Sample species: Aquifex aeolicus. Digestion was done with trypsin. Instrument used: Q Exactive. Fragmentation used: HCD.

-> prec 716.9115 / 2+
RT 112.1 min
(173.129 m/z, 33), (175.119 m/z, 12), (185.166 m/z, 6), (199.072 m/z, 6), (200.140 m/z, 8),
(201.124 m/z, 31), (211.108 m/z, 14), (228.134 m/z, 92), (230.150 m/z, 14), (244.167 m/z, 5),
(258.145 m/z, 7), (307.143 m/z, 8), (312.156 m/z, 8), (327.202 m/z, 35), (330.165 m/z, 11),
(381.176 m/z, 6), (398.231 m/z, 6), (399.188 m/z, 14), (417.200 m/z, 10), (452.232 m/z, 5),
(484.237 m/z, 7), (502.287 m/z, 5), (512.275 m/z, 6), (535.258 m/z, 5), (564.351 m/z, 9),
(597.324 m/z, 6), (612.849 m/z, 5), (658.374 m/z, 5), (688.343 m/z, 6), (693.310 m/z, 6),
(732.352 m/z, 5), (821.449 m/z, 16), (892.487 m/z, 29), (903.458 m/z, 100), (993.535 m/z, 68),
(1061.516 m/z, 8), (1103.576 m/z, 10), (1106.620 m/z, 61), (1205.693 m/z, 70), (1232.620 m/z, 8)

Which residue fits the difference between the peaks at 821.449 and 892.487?
Subtraction gives 71.038, which matches the residue mass of alanine (A) (71.037).

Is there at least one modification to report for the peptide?
No, nothing to report.

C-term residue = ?
R (arginine).

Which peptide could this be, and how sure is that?
VQVLTAQELYIR [0.99]

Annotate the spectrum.
y1 = 175.119; a2 = 200.140; b2-NH3 = 211.108; b2 = 228.134; b3 = 327.202; y4 = 564.351; y11-H2O++ = 658.374; y6 = 821.449; y7 = 892.487; y8 = 993.535; y9 = 1106.620; y10 = 1205.693

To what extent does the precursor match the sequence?
Against the calculated m/z of 716.9116, the error is -0.1 ppm.

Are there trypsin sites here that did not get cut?
Missed cleavages: none.

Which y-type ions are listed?
y1, y4, y6, y7, y8, y9 and y10.